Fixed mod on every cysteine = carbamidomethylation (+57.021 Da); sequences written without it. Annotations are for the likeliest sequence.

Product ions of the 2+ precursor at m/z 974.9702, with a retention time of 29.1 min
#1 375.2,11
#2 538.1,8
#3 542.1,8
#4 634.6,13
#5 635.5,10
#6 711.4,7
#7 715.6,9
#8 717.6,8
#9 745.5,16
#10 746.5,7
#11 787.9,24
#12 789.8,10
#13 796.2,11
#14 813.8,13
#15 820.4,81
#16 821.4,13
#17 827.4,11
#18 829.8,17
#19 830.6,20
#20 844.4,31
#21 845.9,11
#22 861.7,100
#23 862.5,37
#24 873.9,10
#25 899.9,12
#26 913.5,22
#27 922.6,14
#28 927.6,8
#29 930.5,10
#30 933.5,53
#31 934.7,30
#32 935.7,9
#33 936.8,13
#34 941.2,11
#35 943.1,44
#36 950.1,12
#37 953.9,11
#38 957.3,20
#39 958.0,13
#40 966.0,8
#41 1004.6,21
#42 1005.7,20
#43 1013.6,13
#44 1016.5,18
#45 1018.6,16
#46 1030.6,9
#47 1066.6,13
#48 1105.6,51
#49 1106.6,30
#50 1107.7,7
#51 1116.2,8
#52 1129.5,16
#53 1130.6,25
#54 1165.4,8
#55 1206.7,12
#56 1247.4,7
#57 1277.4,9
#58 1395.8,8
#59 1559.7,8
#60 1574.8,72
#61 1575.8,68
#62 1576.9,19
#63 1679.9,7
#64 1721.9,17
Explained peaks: 820.4 y7; 933.5 y8 +L; 1004.6 y9 +A; 1105.6 y10 +T; 1574.8 y14; 787.9 y14 2+; 1721.9 y15 +M[+15.9949]; 861.7 y15 2+; 375.2 b3 +VQM[+15.9949]; 745.5 b6 +PCL; 844.4 b7 +V; 1016.5 b9 +TA; 1129.5 b10 +L; 827.4 b7-NH3; 927.6 b8-H2O; 1559.7 b14-NH3; 717.6 a6; 966.0 precursor-H2O 2+; 746.5 b6 isotope; 821.4 y7 isotope; 1106.6 y10 isotope; 1575.8 y14 isotope
Likeliest peptide: VQM[+15.9949]PCLVTALGEM[+15.9949]NTPR (99%)
Mods: oxidation on M3 and oxidation on M13
Chemical formula: C80H137N23O27S3
Error: +2.2 ppm
Intensity explained: 53%
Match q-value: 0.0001
Observed mass: 1947.926 Da
Order not fixed by the main ion series: V1-Q2, P4-L6, G11-R17

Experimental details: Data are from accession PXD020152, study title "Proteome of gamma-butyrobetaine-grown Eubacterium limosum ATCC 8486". Organism of origin: Eubacterium limosum. Experimental condition: strain: ATCC 8486; genome: CP019962.1; material: cells; treatment: gamma-butyrobetaine as growth substrate; dose: 50 mM; medium: defined anaerobic low salt medium. The proteins were cleaved with trypsin. Spectrometer: Orbitrap Fusion. Fragment masses are of low resolution, good to about 0.5 m/z.